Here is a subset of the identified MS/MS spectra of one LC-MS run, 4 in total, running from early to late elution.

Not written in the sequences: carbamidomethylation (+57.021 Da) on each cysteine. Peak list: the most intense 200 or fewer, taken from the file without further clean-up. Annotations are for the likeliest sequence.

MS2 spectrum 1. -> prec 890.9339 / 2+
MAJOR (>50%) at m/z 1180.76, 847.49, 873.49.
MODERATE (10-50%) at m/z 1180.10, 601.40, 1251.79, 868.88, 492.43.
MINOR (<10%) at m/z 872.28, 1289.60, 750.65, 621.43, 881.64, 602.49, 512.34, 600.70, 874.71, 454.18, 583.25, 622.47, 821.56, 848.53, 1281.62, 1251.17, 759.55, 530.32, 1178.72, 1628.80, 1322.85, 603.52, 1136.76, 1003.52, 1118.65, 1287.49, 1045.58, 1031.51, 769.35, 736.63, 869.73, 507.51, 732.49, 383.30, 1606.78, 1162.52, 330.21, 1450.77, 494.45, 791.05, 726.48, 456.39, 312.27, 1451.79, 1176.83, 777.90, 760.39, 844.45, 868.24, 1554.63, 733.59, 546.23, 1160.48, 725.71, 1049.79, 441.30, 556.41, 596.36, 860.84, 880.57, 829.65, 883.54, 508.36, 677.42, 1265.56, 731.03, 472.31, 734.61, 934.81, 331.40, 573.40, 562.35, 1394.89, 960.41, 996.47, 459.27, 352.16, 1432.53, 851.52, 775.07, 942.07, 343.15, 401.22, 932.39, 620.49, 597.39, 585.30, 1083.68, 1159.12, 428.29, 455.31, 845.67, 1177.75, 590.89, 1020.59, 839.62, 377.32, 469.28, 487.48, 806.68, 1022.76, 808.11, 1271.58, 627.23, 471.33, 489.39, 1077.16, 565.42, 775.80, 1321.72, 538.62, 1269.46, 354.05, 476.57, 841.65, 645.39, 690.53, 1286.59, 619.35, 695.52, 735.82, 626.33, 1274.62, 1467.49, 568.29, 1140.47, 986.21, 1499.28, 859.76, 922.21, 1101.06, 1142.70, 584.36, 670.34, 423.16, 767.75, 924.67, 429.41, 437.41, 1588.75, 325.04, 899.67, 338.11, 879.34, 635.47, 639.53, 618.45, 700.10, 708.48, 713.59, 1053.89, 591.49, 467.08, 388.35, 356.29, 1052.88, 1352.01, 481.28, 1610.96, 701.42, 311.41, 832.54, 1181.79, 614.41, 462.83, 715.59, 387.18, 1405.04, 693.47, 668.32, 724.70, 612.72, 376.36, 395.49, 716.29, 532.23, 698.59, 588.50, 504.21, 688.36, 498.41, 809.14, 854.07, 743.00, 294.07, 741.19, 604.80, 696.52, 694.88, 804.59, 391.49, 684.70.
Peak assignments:
492.43	y4
621.43	y5
736.63	y6
883.54	y7
1180.76	y10
1251.79	y11
1322.85	y12
726.48	y13++
791.05	y14++
330.21	b3
530.32	b5
601.40	b6
1045.58	b10
1289.60	b12
1628.80	b15
312.27	b3-H2O
441.30	b4-H2O
512.34	b5-H2O
583.25	b6-H2O
880.57	b9-H2O
573.40	a6
584.36	b6-H2O 13C
602.49	b6 13C
1181.79	y10 13C
Best hit: AEEEAAPSIFDEPLEK(+6) 99%
Modified residues: a heavy SILAC label on K16 | Mass error: +1.3 ppm

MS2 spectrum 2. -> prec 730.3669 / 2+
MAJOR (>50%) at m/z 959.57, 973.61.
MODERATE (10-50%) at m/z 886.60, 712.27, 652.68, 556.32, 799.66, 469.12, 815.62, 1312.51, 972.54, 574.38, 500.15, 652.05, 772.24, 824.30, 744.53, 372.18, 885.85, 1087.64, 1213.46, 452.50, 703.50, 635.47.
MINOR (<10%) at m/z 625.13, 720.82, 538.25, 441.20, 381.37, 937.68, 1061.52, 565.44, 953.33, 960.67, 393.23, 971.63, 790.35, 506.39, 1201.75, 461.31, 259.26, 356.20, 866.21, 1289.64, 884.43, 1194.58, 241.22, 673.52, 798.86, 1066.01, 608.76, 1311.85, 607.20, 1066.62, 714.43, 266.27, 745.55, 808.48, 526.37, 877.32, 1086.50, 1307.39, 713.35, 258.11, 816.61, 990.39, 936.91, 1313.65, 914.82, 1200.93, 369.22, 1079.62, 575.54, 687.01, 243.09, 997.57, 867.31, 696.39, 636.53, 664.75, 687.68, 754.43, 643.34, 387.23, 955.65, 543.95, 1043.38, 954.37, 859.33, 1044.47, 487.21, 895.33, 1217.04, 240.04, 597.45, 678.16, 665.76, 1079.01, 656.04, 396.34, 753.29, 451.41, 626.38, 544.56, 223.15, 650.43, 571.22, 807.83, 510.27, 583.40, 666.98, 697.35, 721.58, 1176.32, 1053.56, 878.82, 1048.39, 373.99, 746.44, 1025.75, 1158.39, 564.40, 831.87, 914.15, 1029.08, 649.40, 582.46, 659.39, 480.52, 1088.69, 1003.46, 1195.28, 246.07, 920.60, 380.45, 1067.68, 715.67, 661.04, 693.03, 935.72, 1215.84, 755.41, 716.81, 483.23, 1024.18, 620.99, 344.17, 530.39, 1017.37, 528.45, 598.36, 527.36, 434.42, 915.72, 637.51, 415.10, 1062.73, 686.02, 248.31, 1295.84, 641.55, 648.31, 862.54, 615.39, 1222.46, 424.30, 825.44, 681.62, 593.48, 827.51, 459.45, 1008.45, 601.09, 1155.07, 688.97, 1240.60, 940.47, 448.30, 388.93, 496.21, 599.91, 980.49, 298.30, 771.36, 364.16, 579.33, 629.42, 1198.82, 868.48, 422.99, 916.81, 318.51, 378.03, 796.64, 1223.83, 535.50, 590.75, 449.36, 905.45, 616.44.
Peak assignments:
266.27	y2
381.37	y3
452.50	y4
565.44	y5
652.68	y6
799.66	y7
886.60	y8
973.61	y9
1201.75	y11
259.26	b2
574.38	b5
808.48	b7
1079.62	b10
1194.58	b11
635.47	y6-NH3
955.65	y9-H2O
241.22	b2-H2O
356.20	b3-H2O
469.12	b4-H2O
556.32	b5-H2O
643.34	b6-H2O
790.35	b7-H2O
1061.52	b10-H2O
1289.64	b12-H2O
575.54	b5 13C
636.53	y6-NH3 13C
Best hit: EEDLSSFSIADLK(+6) 99%
Modified residues: a heavy SILAC label on K13 | Mass error: +0.5 ppm

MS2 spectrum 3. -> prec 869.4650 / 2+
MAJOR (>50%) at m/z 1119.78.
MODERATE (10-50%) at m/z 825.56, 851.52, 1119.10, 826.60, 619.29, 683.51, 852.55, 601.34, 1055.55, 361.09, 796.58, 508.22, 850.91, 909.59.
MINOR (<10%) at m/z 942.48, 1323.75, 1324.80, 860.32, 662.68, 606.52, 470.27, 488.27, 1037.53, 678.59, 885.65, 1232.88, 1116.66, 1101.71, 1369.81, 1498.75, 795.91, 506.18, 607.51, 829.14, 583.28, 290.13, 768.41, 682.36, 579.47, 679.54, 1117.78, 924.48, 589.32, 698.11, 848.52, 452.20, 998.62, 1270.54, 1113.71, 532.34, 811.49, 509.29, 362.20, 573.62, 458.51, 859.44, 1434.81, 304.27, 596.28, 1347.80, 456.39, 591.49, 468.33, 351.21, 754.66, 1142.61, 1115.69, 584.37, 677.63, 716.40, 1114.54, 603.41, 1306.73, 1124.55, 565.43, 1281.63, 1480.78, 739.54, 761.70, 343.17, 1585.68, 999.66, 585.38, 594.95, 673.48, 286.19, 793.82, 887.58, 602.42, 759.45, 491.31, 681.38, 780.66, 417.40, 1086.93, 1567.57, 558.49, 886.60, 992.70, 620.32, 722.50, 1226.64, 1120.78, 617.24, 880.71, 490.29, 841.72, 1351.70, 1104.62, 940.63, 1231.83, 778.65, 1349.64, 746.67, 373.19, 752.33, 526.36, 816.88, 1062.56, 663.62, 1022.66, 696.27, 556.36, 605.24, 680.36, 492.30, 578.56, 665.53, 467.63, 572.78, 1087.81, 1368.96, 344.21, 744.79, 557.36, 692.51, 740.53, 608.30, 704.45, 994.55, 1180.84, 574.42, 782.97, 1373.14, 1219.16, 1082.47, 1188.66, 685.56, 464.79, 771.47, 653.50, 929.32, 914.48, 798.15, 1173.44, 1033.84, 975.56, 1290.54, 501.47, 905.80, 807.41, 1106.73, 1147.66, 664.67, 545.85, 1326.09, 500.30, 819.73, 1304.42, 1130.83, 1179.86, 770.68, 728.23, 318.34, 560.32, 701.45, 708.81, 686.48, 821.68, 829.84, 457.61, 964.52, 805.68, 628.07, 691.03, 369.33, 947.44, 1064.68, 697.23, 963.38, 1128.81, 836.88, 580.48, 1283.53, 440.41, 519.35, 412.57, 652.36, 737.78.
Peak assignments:
468.33	y4
596.28	y5
683.51	y6
796.58	y7
909.59	y8
1119.78	y10
1232.88	y11
1347.80	y12
1434.81	y13
304.27	b3
506.18	b5
619.29	b6
716.40	b7
942.48	b9
1055.55	b10
1142.61	b11
1270.54	b12
1369.81	b13
1498.75	b14
351.21	y3-H2O
579.47	y5-NH3
1101.71	y10-H2O
488.27	b5-H2O
601.34	b6-H2O
811.49	b8-H2O
924.48	b9-H2O
1037.53	b10-H2O
860.32	precursor-H2O++
580.48	y5-NH3 13C
602.42	b6-H2O 13C
620.32	b6 13C
1120.78	y10 13C
Best hit: SDTSDIPLLLSQVESK(+6) 99%
Modified residues: a heavy SILAC label on K16 | Mass error: +0.9 ppm

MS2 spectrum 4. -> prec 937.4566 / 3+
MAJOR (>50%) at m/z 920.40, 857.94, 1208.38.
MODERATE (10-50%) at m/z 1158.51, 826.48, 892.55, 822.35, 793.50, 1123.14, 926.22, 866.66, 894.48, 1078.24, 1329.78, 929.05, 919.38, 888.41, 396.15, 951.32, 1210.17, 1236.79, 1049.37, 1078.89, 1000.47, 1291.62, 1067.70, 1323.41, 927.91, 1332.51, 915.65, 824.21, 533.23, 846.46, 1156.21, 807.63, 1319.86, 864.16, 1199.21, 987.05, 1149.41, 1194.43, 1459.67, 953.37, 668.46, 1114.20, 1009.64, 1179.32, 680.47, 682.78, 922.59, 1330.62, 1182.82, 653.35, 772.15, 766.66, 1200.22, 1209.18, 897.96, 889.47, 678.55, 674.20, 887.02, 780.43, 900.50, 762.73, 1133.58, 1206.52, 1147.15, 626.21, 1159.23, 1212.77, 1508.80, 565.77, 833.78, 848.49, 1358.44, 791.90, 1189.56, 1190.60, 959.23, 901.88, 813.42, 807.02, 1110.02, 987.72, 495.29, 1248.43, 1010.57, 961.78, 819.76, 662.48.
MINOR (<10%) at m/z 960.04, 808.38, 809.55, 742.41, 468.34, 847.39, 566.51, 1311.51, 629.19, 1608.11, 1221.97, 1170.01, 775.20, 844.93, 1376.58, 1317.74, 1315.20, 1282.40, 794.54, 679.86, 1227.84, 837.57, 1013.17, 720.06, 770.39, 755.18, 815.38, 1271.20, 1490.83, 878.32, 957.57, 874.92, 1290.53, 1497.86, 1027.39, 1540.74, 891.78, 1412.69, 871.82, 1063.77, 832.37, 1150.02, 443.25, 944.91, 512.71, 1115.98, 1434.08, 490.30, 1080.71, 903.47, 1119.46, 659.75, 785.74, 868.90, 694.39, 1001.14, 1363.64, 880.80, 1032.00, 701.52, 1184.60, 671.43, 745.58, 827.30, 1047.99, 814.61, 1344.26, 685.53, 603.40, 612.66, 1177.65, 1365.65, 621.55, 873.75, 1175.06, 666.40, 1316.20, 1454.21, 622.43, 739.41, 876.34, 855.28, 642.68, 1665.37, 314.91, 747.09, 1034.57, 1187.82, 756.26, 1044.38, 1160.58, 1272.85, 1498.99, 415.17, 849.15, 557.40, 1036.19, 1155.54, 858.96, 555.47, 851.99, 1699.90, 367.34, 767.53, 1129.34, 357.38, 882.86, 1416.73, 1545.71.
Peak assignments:
396.15	y4
495.29	y5
793.50	y8
892.55	y9
1034.57	b9
1248.43	b11
1376.58	b12
866.66	b16++
1009.64	b18++
1123.14	b20++
1158.51	b21++
1208.38	b22++
1236.79	b23++
1329.78	b25++
822.35	b15-H2O++
857.94	b16-H2O++
794.54	y8 13C
Best hit: MQDQDEDATLTQLATAWVNLAVGGEK(+6) 90%
Modified residues: a heavy SILAC label on K26 | Mass error: -2.0 ppm

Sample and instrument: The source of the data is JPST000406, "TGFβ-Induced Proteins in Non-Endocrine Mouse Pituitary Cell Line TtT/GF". The analysed material came from Mus musculus. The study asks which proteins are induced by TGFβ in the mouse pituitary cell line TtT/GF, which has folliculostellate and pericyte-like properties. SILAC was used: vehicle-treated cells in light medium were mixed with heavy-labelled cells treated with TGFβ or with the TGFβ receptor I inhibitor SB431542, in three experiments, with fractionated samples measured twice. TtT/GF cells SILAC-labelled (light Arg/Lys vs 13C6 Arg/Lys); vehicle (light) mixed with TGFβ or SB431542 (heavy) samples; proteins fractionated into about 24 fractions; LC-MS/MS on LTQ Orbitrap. Sample conditions: strain: TtT/GF; material: cultured cells; silac mix: vehicle (light) and TGFβ (heavy); fraction: fraction 1. Proteolytic enzyme: trypsin. Instrument for these spectra: LTQ Orbitrap. Fragment masses are of low resolution, good to about 0.5 m/z.